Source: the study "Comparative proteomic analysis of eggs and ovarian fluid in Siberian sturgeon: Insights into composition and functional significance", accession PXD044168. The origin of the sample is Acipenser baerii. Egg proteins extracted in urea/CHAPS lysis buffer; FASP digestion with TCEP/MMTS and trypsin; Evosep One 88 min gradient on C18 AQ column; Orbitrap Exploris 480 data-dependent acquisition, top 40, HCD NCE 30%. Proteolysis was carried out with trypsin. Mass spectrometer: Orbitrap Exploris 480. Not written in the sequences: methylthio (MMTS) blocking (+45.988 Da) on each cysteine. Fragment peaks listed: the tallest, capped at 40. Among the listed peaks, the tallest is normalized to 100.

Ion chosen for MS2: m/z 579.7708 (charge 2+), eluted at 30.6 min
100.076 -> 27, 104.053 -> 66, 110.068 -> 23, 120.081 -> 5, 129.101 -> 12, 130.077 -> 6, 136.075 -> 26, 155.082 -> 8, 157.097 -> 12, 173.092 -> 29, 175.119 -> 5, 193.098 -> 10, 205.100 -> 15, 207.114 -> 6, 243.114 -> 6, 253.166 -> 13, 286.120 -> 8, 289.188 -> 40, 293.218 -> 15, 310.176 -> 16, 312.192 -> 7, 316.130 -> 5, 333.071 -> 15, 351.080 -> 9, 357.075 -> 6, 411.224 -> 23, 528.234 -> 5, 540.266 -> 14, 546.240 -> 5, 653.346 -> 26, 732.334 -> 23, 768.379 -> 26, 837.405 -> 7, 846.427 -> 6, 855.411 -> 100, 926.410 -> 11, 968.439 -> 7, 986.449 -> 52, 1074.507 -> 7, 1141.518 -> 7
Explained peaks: imm. M 104.053 | y1-H2O+ 129.101 | imm. Y 136.075 | b2-H2O+ 155.082 | b2+ 173.092 | b3-H2O+ 286.120 | y2+ 310.176 | y3+ 411.224 | y4+ 540.266 | y5+ 653.346 | y6+ 768.379 | y7-H2O+ 837.405 | y7+ 855.411 | y8-H2O+ 968.439 | y8+ 986.449
Peptide: ATMSDLETYK
Chance of being right: 99%
Theoretical neutral mass: 1157.5274 Da
Neutral mass: 1157.527 Da